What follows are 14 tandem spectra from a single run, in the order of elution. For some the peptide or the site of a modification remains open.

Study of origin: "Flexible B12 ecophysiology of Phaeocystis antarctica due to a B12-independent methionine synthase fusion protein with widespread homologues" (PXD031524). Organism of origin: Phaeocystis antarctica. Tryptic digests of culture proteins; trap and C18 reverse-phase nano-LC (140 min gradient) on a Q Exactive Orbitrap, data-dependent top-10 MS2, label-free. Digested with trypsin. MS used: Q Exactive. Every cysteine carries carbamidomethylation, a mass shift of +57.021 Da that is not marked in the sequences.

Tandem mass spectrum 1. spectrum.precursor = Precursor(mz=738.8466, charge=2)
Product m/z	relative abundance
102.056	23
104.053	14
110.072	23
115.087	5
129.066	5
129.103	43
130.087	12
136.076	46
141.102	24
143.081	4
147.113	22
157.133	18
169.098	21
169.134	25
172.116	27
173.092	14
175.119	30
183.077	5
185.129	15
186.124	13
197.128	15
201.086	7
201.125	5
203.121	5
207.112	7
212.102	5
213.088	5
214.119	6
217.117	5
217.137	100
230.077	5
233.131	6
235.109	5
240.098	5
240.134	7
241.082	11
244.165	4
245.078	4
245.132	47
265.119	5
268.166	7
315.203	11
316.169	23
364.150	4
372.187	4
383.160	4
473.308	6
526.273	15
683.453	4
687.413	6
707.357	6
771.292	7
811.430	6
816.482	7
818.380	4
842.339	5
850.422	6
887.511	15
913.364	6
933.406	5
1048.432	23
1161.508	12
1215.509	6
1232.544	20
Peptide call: MIAIDDEYHQNK (confidence 0.99)
Formula: C63H97N17O22S
Theoretical neutral mass: 1475.6715 Da
Precursor error: +4.9 ppm
Explained intensity: 55%
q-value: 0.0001
Order not shown by the fragments: M1-I2, E7-Y8, H9-N11
Fragment annotation: 147.11 is y1 | 526.27 is y4 | 818.38 is y6 | 933.41 is y7 | 1048.43 is y8 | 1161.51 is y9 | 1232.54 is y10 | 245.13 is b2 | 316.17 is b3 | 129.10 is y1-H2O | 130.09 is y1-NH3 | 372.19 is y3-NH3 | 217.14 is a2 | 157.13 is internal-IA-CO | 185.13 is internal-IA | 245.08 is internal-DE | 102.06 is imm E | 104.05 is imm M | 110.07 is imm H | 136.08 is imm Y

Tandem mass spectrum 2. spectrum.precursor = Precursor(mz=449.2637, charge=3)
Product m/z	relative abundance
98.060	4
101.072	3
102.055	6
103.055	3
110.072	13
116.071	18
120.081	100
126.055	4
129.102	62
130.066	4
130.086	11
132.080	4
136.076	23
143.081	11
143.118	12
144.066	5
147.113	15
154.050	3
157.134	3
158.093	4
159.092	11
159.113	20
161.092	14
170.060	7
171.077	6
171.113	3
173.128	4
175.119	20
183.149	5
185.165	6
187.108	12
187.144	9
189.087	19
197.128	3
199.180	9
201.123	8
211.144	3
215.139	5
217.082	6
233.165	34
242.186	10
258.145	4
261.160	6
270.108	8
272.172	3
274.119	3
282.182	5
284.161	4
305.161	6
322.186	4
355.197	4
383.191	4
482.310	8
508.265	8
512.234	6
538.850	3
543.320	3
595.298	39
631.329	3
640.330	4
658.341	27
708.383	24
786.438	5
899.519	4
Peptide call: FLSVLKPGDLEK (confidence 0.90)
Formula: C63H104N14O18
Theoretical neutral mass: 1344.7653 Da
Precursor error: +2.9 ppm
Explained intensity: 43%
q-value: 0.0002
Order not shown by the fragments: F1-L2, S3-V4, P7-E11
Fragment annotation: 147.11 is y1 | 658.34 is y6 | 786.44 is y7 | 899.52 is y8 | 543.32 is y10++ | 261.16 is b2 | 129.10 is y1-H2O | 130.09 is y1-NH3 | 258.15 is y2-H2O | 130.07 is y2-NH3++ | 640.33 is y6-H2O | 233.17 is a2 | 270.11 is internal-PGD | 383.19 is internal-PGDL | 512.23 is internal-PGDLE | 102.06 is imm E | 120.08 is imm F

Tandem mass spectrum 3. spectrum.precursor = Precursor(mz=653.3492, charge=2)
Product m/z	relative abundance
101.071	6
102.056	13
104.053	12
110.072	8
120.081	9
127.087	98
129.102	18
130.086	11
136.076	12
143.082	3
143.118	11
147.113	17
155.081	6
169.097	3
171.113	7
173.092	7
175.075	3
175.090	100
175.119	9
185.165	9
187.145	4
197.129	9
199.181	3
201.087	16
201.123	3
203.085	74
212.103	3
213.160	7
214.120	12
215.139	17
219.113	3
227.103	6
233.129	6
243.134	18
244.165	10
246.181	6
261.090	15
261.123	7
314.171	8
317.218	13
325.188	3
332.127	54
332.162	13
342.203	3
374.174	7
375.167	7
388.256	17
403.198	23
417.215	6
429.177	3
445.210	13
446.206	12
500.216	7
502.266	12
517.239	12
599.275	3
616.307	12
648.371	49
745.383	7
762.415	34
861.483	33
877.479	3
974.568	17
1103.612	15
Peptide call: AMELVNPYAAVK (confidence 0.99)
Formula: C59H96N14O17S
Theoretical neutral mass: 1304.6799 Da
Precursor error: +3.1 ppm
Explained intensity: 74%
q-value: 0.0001
Order not shown by the fragments: A1-M2, P7-Y8
Fragment annotation: 147.11 is y1 | 246.18 is y2 | 317.22 is y3 | 388.26 is y4 | 648.37 is y6 | 762.42 is y7 | 861.48 is y8 | 974.57 is y9 | 1103.61 is y10 | 203.09 is b2 | 332.13 is b3 | 445.21 is b4 | 129.10 is y1-H2O | 130.09 is y1-NH3 | 745.38 is y7-NH3 | 175.09 is a2 | 417.22 is a4 | 143.08 is internal-AA | 143.12 is internal-AV-CO | 171.11 is internal-AV | 185.17 is internal-LV-CO | 212.10 is internal-NP | 213.16 is internal-LV | 214.12 is internal-VN | 215.14 is internal-EL-CO | 233.13 is internal-PY-CO | 243.13 is internal-EL | 261.09 is internal-ME | 261.12 is internal-PY | 332.16 is internal-PYA | 342.20 is internal-ELV | 374.17 is internal-MEL | 375.17 is internal-NPY | 403.20 is internal-PYAA | 446.21 is internal-NPYA | 502.27 is internal-PYAAV | 102.06 is imm E | 104.05 is imm M | 136.08 is imm Y

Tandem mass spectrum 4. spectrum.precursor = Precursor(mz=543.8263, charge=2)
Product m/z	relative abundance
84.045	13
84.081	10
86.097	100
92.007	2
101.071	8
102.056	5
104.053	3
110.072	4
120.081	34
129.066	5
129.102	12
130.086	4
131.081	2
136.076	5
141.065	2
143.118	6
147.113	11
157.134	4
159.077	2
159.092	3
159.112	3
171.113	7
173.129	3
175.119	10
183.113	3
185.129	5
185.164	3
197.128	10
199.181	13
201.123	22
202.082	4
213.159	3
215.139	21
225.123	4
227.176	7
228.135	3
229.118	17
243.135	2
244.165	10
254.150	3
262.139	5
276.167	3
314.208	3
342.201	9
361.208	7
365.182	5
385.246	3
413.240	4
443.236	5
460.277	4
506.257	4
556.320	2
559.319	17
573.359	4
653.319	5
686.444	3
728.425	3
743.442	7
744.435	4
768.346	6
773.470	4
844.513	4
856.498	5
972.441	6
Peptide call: EIASLLVVDK (confidence 0.99)
Formula: C49H87N11O16
Theoretical neutral mass: 1085.6332 Da
Precursor error: +4.4 ppm
Explained intensity: 43%
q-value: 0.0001
Order not shown by the fragments: E1-I2
Fragment annotation: 147.11 is y1 | 262.14 is y2 | 361.21 is y3 | 460.28 is y4 | 573.36 is y5 | 686.44 is y6 | 773.47 is y7 | 844.51 is y8 | 243.14 is b2 | 129.10 is y1-H2O | 130.09 is y1-NH3 | 225.12 is b2-H2O | 102.06 is a1 | 215.14 is a2 | 314.21 is internal-SLL | 385.25 is internal-IASL | 84.05 is imm E-H2O | 84.08 is imm K-NH3 | 86.10 is imm L/I

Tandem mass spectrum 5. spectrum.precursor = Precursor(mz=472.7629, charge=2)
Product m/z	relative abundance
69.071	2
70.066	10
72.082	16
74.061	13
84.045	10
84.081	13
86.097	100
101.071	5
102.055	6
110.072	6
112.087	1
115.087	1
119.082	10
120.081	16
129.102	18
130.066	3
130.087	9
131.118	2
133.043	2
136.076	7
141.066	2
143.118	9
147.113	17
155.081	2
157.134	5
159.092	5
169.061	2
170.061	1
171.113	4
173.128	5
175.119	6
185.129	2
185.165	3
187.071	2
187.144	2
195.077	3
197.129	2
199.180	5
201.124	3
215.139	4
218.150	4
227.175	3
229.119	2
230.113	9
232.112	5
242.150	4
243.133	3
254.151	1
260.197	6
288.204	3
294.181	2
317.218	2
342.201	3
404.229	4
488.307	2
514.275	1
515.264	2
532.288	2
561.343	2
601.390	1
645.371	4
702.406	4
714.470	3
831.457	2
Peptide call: EGLLQWAK (confidence 0.99)
Formula: C44H69N11O12
Theoretical neutral mass: 943.5127 Da
Precursor error: -1.6 ppm
Explained intensity: 51%
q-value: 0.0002
Order not shown by the fragments: E1-G2
Fragment annotation: 147.11 is y1 | 218.15 is y2 | 404.23 is y3 | 532.29 is y4 | 645.37 is y5 | 187.07 is b2 | 129.10 is y1-H2O | 130.09 is y1-NH3 | 201.12 is y2-NH3 | 514.28 is y4-H2O | 515.26 is y4-NH3 | 169.06 is b2-H2O | 102.06 is a1 | 84.05 is imm E-H2O | 84.08 is imm K-NH3 | 86.10 is imm L/I | 101.07 is imm Q | 159.09 is imm W

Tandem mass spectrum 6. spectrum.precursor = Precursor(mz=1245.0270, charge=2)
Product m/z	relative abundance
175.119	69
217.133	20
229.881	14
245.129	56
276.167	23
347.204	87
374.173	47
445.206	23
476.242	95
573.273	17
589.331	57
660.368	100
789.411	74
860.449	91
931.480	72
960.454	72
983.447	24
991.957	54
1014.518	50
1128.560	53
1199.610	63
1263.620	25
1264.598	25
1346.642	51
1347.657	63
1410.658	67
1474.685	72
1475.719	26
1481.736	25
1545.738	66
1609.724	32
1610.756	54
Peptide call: GDSCSPFEAQM(ox)ANM(ox)AAEALEATR (confidence 0.99)
Formula: C99H157N29O40S3
Theoretical neutral mass: 2488.0305 Da
Precursor error: +3.6 ppm
Explained intensity: 78%
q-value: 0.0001
Order not shown by the fragments: G1-S5, P6-E8, A9-Q10, A12-M14
Fragment annotation: 175.12 is y1 | 276.17 is y2 | 347.20 is y3 | 476.24 is y4 | 589.33 is y5 | 660.37 is y6 | 789.41 is y7 | 860.45 is y8 | 931.48 is y9 | 1263.62 is y12 | 1410.66 is y13 | 1609.72 is y15 | 991.96 is y18++ | 1014.52 is y10-CH4SO | 1128.56 is y11-CH4SO | 1199.61 is y12-CH4SO | 1346.64 is y13-CH4SO | 1545.74 is y15-CH4SO | 983.45 is y18-NH3++ | 217.13 is internal-PF-CO | 245.13 is internal-PF | 374.17 is internal-PFE | 445.21 is internal-PFEA

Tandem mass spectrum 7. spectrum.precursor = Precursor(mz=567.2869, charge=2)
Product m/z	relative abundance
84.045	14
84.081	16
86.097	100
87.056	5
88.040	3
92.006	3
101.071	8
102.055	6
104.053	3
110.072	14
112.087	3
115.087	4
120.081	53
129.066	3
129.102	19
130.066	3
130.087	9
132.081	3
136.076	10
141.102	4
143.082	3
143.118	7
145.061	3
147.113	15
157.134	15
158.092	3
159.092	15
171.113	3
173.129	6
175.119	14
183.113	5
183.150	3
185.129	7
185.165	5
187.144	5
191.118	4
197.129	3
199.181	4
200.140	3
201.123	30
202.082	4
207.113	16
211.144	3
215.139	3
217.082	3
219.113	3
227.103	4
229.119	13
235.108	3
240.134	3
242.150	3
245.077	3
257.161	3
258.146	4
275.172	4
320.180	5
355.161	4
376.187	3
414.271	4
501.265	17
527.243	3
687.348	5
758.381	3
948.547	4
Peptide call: DLFAWPEQK (confidence 0.99)
Formula: C54H76N12O15
Theoretical neutral mass: 1132.5553 Da
Precursor error: +3.5 ppm
Explained intensity: 64%
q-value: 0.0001
Order not shown by the fragments: D1-L2, P6-E7
Fragment annotation: 147.11 is y1 | 275.17 is y2 | 501.27 is y4 | 687.35 is y5 | 758.38 is y6 | 229.12 is b2 | 376.19 is b3 | 129.10 is y1-H2O | 130.09 is y1-NH3 | 257.16 is y2-H2O | 258.15 is y2-NH3 | 88.04 is a1 | 201.12 is a2 | 191.12 is internal-FA-CO | 219.11 is internal-FA | 227.10 is internal-PE | 355.16 is internal-PEQ | 84.05 is imm E-H2O | 84.08 is imm K-NH3 | 86.10 is imm L/I | 101.07 is imm Q | 102.06 is imm E | 120.08 is imm F | 159.09 is imm W

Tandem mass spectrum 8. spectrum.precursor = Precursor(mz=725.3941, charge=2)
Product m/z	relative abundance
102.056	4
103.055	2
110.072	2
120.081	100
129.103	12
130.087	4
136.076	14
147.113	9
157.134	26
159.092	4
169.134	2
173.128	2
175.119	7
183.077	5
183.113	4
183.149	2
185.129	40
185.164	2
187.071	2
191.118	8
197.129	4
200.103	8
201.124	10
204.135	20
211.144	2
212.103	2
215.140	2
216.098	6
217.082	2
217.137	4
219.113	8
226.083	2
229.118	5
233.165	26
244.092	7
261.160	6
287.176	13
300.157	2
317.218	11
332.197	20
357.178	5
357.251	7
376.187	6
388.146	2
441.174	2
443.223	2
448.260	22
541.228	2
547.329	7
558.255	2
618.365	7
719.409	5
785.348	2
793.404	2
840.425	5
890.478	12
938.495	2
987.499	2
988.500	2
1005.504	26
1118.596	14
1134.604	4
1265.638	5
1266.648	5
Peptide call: IAFLDGNTAVMLGK (confidence 0.99)
Formula: C65H108N16O19S
Theoretical neutral mass: 1448.7697 Da
Precursor error: +2.7 ppm
Explained intensity: 74%
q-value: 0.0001
Order not shown by the fragments: I1-A2, G6-N7
Fragment annotation: 147.11 is y1 | 204.14 is y2 | 317.22 is y3 | 448.26 is y4 | 547.33 is y5 | 618.37 is y6 | 719.41 is y7 | 890.48 is y9 | 1005.50 is y10 | 1118.60 is y11 | 185.13 is b2 | 332.20 is b3 | 129.10 is y1-H2O | 130.09 is y1-NH3 | 987.50 is y10-H2O | 157.13 is a2 | 191.12 is internal-AF-CO | 201.12 is internal-LD-CO | 216.10 is internal-NT | 219.11 is internal-AF | 229.12 is internal-LD | 233.17 is internal-FL-CO | 261.16 is internal-FL | 376.19 is internal-FLD | 388.15 is internal-DGNT | 120.08 is imm F | 988.50 is y10-H2O iso1

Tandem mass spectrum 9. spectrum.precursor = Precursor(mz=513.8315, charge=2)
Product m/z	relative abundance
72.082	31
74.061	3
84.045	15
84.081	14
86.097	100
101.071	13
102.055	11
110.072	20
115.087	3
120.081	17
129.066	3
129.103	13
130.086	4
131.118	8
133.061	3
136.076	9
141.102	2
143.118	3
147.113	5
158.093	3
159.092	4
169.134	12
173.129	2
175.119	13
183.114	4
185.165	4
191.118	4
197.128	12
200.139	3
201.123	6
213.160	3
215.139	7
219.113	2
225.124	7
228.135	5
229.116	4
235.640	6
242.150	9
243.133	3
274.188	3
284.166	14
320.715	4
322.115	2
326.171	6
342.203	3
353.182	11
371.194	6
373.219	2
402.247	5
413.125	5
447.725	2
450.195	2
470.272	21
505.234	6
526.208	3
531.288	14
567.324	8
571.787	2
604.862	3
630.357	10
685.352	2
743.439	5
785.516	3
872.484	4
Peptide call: LQILEVLAK (confidence 0.50)
Fragment annotation: 147.11 is y1 | 785.52 is y7 | 242.15 is b2 | 129.10 is y1-H2O | 130.09 is y1-NH3 | 200.14 is y2-H2O | 201.12 is y2-NH3 | 225.12 is b2-NH3 | 342.20 is internal-LEV | 72.08 is imm V | 84.05 is imm E-H2O | 84.08 is imm K-NH3 | 86.10 is imm L/I | 101.07 is imm Q | 102.06 is imm E

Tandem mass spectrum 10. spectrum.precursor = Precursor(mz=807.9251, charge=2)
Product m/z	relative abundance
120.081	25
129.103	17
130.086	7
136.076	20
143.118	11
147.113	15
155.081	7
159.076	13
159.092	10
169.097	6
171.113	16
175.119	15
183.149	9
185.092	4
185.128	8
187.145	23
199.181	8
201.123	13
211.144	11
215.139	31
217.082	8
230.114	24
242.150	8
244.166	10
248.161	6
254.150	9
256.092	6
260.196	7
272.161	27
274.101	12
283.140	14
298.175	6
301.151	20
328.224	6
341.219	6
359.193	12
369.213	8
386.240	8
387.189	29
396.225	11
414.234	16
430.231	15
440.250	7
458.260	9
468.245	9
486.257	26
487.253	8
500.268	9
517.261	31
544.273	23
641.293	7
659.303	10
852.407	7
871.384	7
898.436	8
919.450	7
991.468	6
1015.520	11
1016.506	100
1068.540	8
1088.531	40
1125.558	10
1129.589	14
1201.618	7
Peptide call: SAAALLPWVEEETAK (confidence 0.99)
Formula: C73H115N17O24
Theoretical neutral mass: 1613.8301 Da
Precursor error: +3.4 ppm
Explained intensity: 27%
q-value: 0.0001
Order not shown by the fragments: S1-A2, W8-A14
Fragment annotation: 147.11 is y1 | 991.47 is y8 | 1088.53 is y9 | 1201.62 is y10 | 159.08 is b2 | 230.11 is b3 | 301.15 is b4 | 414.23 is b5 | 129.10 is y1-H2O | 130.09 is y1-NH3 | 201.12 is y2-NH3 | 430.23 is y4-H2O | 283.14 is b4-H2O | 396.23 is b5-H2O | 386.24 is a5 | 641.29 is internal-PWVEE | 159.09 is imm W
Looks chimeric with: TLLYGGIFAYPGDTK/2 at m/z 808.42, with 215.14 is b2 | 248.16 is y2 | 328.22 is b3 | 517.26 is y5 | 898.44 is y8 | 1068.54 is y10 | 1125.56 is y11

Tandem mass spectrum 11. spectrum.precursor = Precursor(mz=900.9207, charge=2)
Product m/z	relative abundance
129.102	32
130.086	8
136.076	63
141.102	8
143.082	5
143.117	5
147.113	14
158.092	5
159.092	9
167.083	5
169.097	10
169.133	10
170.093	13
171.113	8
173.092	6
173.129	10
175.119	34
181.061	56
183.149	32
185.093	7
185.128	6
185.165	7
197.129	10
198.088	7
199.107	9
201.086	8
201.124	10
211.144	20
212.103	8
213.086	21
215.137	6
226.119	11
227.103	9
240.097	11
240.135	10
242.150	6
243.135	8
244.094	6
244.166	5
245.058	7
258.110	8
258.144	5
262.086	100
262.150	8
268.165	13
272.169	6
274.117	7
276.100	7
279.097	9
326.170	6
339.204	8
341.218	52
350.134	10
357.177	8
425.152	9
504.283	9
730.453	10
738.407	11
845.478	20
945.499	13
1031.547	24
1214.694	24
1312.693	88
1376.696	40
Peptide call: NM(ox)YPTM(ox)WDLLELSR (confidence 0.99)
Formula: C79H121N19O25S2
Theoretical neutral mass: 1799.8222 Da
Precursor error: +2.6 ppm
Explained intensity: 42%
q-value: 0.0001
Order not shown by the fragments: N1-M2, P4-M6, E11-L12
Fragment annotation: 175.12 is y1 | 262.15 is y2 | 504.28 is y4 | 730.45 is y6 | 845.48 is y7 | 1031.55 is y8 | 1376.70 is y11 | 262.09 is b2 | 425.15 is b3 | 158.09 is y1-NH3 | 1312.69 is y11-CH4SO | 198.09 is b2-CH4SO | 245.06 is b2-NH3 | 136.08 is imm Y | 159.09 is imm W

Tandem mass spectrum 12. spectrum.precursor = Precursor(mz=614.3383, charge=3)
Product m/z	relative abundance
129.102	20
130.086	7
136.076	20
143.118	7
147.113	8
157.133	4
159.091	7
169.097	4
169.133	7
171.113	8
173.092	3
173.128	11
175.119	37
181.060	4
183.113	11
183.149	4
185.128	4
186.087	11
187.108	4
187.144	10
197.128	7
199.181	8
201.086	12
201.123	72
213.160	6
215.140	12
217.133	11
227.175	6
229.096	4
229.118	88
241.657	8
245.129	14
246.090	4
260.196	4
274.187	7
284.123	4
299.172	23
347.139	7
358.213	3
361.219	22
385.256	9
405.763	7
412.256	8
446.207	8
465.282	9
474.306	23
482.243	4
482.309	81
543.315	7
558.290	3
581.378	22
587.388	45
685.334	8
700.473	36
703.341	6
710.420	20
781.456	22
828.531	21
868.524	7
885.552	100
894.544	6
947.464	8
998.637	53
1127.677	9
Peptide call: VTMNVSAPFLAEVPPLR (confidence 0.99)
Formula: C84H137N21O23S
Theoretical neutral mass: 1839.9917 Da
Precursor error: +0.7 ppm
Explained intensity: 34%
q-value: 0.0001
Order not shown by the fragments: V1-T2, M3-N4, V5-A7, P8-F9, P15-L16
Fragment annotation: 175.12 is y1 | 385.26 is y3 | 482.31 is y4 | 241.66 is y4++ | 581.38 is y5 | 710.42 is y6 | 781.46 is y7 | 894.54 is y8 | 201.12 is b2 | 446.21 is b4 | 703.34 is b7 | 947.46 is b9 | 465.28 is y4-NH3 | 183.11 is b2-H2O | 685.33 is b7-H2O | 173.13 is a2 | 347.14 is internal-TMN | 358.21 is internal-PFL | 558.29 is internal-PFLAE

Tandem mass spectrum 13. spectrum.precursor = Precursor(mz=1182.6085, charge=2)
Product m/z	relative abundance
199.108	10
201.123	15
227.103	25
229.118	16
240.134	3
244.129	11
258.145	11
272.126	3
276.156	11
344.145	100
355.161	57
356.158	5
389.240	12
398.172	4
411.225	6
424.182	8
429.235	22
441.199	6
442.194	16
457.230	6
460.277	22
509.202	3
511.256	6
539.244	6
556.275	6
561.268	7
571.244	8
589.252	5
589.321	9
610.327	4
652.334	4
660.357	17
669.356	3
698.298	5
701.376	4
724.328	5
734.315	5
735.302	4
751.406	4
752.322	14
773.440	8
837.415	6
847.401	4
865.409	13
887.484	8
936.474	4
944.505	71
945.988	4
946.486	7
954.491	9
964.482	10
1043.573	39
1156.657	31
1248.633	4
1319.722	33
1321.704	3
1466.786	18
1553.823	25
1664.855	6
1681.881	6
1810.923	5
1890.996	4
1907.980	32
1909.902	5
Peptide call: LDDIPEQSFYLVGNLAEAIEK (confidence 0.99)
Formula: C107H166N24O36
Theoretical neutral mass: 2363.1897 Da
Precursor error: +5.4 ppm
Explained intensity: 80%
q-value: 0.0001
Order not shown by the fragments: L1-D2, E20-K21
Fragment annotation: 276.16 is y2 | 389.24 is y3 | 460.28 is y4 | 589.32 is y5 | 660.36 is y6 | 773.44 is y7 | 887.48 is y8 | 944.51 is y9 | 1043.57 is y10 | 1156.66 is y11 | 1319.72 is y12 | 1466.79 is y13 | 1553.82 is y14 | 1681.88 is y15 | 1810.92 is y16 | 1907.98 is y17 | 954.49 is y17++ | 229.12 is b2 | 344.15 is b3 | 457.23 is b4 | 258.15 is y2-H2O | 1664.86 is y15-NH3 | 201.12 is a2 | 429.24 is a4 | 199.11 is internal-PE-CO | 227.10 is internal-PE | 272.13 is internal-AEA | 355.16 is internal-PEQ | 398.17 is internal-SFY | 441.20 is internal-DDIP | 442.19 is internal-PEQS | 511.26 is internal-SFYL | 752.32 is internal-PEQSFY

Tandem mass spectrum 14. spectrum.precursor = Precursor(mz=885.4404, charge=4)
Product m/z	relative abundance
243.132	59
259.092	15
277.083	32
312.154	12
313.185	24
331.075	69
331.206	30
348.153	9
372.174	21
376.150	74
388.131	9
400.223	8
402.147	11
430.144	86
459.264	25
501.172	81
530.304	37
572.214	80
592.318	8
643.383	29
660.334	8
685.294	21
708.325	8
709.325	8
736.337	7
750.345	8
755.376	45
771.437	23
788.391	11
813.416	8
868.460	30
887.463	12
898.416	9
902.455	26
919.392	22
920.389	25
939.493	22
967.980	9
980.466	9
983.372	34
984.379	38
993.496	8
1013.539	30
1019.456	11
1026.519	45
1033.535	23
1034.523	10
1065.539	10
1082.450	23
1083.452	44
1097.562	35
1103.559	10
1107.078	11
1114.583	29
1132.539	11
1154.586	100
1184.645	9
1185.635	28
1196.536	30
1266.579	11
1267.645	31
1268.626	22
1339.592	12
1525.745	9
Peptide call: LELAQFAELEAFSQFASDLDQATQNQLAQGVR (confidence 0.90)
Formula: C155H240N42O53
Theoretical neutral mass: 3537.7376 Da
Precursor error: -1.4 ppm
Explained intensity: 26%
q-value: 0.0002
Order not shown by the fragments: L1-E2, L3-E8, L9-Q21, Q24-N25, G30-R32
Fragment annotation: 331.21 is y3 | 459.26 is y4 | 530.30 is y5 | 643.38 is y6 | 771.44 is y7 | 1013.54 is y9 | 1114.58 is y10 | 1185.64 is y11 | 243.13 is b2 | 902.46 is b8 | 868.46 is y8-NH3 | 1097.56 is y10-NH3 | 313.19 is internal-LAQ | 348.15 is internal-FAE | 372.17 is internal-ELE